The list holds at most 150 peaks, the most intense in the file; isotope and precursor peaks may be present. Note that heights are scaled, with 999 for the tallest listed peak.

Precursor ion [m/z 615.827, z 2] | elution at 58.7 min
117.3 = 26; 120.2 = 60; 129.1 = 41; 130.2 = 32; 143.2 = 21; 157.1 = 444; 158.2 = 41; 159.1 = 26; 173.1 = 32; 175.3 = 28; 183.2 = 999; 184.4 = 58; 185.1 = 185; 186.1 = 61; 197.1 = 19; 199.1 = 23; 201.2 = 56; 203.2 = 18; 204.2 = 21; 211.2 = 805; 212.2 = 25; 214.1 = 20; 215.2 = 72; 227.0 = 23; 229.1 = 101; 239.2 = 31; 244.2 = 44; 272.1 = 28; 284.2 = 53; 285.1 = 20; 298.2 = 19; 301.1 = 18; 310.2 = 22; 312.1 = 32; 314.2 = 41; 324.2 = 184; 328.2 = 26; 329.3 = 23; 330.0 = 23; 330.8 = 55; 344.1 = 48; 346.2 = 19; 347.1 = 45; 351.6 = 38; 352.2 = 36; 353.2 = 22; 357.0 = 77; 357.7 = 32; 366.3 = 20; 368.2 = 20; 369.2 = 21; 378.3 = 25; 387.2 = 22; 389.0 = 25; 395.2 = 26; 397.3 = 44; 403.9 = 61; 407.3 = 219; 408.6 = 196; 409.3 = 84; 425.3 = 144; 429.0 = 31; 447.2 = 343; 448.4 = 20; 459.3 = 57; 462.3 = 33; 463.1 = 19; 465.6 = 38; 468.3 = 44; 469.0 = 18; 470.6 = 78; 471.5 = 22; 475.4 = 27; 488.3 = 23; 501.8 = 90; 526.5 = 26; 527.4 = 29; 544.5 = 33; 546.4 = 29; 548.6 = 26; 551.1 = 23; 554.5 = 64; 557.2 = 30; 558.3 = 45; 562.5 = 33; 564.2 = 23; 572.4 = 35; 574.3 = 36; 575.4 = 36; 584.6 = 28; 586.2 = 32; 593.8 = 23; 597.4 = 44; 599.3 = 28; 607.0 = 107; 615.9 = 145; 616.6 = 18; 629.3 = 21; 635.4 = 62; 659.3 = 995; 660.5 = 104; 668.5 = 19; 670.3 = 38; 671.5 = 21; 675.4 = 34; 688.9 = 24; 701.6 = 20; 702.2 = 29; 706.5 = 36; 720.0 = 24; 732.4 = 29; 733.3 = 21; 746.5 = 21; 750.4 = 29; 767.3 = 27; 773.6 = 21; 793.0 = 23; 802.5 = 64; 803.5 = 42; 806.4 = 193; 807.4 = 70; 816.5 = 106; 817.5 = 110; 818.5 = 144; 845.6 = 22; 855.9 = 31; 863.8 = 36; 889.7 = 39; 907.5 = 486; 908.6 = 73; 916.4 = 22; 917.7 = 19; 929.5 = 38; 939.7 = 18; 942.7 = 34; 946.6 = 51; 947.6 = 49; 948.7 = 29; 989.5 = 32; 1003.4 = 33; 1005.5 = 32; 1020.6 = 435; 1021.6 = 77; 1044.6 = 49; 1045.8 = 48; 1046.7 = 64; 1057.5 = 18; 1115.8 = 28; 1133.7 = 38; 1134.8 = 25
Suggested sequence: PILTFPDGNTR
Certainty: almost certain
PTMs: none
Chemical formula: C55H87N15O17
Monoisotopic mass: 1229.6404 Da
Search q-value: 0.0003
Source protein: Threonine--tRNA ligase (thrS, A0A2N9AS65)
Residues: 2-12
Species: Methylorubrum extorquens
Neutral mass: 1229.639 Da
Explained peaks:
- y4, 447.2
- y6, 659.3
- y7, 806.4
- y8, 907.5
- y9, 1020.6
- b2, 211.2
- b3, 324.2
- b4, 425.3
- b5, 572.4
- y1-H2O, 157.1
- y9-H2O^2+, 501.8
- b4-H2O, 407.3
- b5-H2O, 554.5
- a2, 183.2
- a4, 397.3
- p-H2O^2+, 607.0
- immonium F, 120.2
- y4 M+1, 448.4
- y6 M+1, 660.5
- y7 M+1, 807.4
- y8 M+1, 908.6
- y9 M+1, 1021.6

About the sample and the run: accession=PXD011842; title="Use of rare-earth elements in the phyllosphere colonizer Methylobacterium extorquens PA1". Sample origin: Methylorubrum extorquens PA1. Conditions of this sample: strain: PA1; material: bacterial cells. Proteolysis: trypsin. MS2 spectra: HCD, acquired on Orbitrap Fusion. MS2 resolution: low (0.5 m/z tolerance).